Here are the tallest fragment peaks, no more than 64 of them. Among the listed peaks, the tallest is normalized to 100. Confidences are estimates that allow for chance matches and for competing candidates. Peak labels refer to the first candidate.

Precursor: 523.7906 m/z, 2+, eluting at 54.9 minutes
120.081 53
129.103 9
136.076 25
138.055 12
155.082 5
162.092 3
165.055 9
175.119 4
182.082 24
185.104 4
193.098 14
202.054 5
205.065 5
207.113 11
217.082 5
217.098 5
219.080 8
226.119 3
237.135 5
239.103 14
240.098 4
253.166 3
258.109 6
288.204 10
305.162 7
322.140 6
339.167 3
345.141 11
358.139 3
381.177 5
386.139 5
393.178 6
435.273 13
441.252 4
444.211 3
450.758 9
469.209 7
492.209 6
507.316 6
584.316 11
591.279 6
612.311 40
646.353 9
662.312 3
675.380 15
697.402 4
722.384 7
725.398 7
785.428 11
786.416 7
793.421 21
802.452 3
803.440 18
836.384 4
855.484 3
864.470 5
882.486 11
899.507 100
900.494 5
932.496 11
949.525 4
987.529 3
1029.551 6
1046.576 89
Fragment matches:
m/z 435.27: y3
m/z 722.38: y6
m/z 793.42: y7
m/z 949.53: y8
m/z 612.31: b6
m/z 725.40: b7
m/z 441.25: b8^2+
m/z 305.16: y2-NH3
m/z 932.50: y8-NH3
m/z 237.14: b2-NH3
m/z 864.47: b8-NH3
m/z 584.32: a6
m/z 697.40: a7
m/z 1046.58: prec
m/z 120.08: imm(F)
Matches:
1. PRAGTEIRF, probability 0.99
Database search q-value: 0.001
Taxon: Homo sapiens
Precursor neutral mass: 1045.567 Da
Residues the ladder does not order: G4-E6

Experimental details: The sample derives from Homo sapiens. Experimental condition: material: lung tumor tissue; clinical group: non-small cell lung carcinoma; extract: MHC class I immunoprecipitation (W6/32), eluted peptides. Enzyme: none (no digestion step). Spectra from orbitrap.